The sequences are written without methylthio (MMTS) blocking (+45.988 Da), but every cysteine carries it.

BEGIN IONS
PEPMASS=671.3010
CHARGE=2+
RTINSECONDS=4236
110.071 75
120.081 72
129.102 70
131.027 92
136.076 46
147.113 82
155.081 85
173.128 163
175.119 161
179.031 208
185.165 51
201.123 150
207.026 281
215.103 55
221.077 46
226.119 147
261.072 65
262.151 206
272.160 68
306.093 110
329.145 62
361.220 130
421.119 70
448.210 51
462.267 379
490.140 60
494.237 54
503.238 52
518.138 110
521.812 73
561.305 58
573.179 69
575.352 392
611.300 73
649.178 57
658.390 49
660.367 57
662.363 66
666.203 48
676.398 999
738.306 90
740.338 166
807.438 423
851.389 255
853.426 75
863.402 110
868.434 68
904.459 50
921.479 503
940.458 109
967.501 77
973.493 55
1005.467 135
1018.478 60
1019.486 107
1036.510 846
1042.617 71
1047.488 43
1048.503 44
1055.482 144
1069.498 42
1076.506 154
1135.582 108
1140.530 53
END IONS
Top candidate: GCVDNMTLTVSR
Estimated confidence: high
PTMs: only the fixed ones
Formula: C52H92N16O19S3
Mass error: -0.9 ppm
Explained intensity: 63%
Backbone bonds with an ion: 10 of 11
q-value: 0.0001
Protein: PDZ and LIM domain protein 1 (Pdlim1, P52944)
Protein's organism: Rattus norvegicus
Order taken from the database: G1-C2
Peak labels: 173.13 (internal TV-28) | 175.12 (y1) | 179.03 (a2) | 201.12 (internal TV) | 207.03 (b2) | 215.10 (internal VD) | 262.15 (y2) | 306.09 (b3) | 329.15 (internal VDN) | 361.22 (y3) | 421.12 (b4) | 462.27 (y4) | 518.14 (b5-17) | 575.35 (y5) | 649.18 (b6-17) | 658.39 (y6-18) | 666.20 (b6) | 676.40 (y6) | 807.44 (y7) | 904.46 (y8-17) | 921.48 (y8) | 1019.49 (y9-17) | 1036.51 (y9) | 1135.58 (y10)

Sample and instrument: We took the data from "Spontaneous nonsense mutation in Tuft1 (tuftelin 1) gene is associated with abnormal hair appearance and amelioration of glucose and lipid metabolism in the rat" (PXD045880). The analysed material came from Rattus norvegicus. The sample: strain: BXH6 recombinant inbred; material: liver; genotype: wild type. Proteolysis was carried out with trypsin. Acquisition details: instrument Orbitrap Exploris 480, fragmentation HCD.